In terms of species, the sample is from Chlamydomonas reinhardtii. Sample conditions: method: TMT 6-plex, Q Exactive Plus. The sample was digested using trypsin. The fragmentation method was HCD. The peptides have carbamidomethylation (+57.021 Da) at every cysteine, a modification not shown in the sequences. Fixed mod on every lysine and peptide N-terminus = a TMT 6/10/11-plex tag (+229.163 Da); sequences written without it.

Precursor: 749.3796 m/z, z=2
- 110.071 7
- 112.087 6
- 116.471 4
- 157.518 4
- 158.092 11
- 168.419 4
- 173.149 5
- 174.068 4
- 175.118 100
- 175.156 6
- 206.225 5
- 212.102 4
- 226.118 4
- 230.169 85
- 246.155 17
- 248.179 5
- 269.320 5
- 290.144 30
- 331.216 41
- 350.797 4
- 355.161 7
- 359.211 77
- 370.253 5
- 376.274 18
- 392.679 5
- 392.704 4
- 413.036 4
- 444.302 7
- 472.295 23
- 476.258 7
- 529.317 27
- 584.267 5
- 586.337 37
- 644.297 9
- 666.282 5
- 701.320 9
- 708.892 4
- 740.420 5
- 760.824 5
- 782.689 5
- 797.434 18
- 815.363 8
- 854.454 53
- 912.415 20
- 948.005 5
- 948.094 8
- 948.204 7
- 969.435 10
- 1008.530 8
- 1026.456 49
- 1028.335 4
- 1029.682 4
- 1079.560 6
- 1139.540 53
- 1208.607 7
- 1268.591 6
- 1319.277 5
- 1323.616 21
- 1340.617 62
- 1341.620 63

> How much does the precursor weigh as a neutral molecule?
Multiplying (m/z − 1.00728) by 2 gives a neutral mass of 1496.745 Da.

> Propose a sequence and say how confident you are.
ELGGPGGGPGAEDR - 99%

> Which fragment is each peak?
175.118 = y1; 290.144 = y2; 644.297 = y6; 701.320 = y7; 815.363 = y9; 912.415 = y10; 969.435 = y11; 1026.456 = y12; 1139.540 = y13; 359.211 = b1; 472.295 = b2; 529.317 = b3; 586.337 = b4; 797.434 = b7; 854.454 = b8; 1008.530 = b10; 1079.560 = b11; 1208.607 = b12; 158.092 = y1-NH3; 331.216 = a1; 444.302 = a2; 212.102 = internal GGP; 226.118 = internal PGA; 355.161 = internal PGAE; 112.087 = immonium R-NH3; 230.169 = tag ion

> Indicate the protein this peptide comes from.
Uncharacterized protein (CHLRE_09g395769v5, A0A2K3DEL0), residues 2863 to 2876.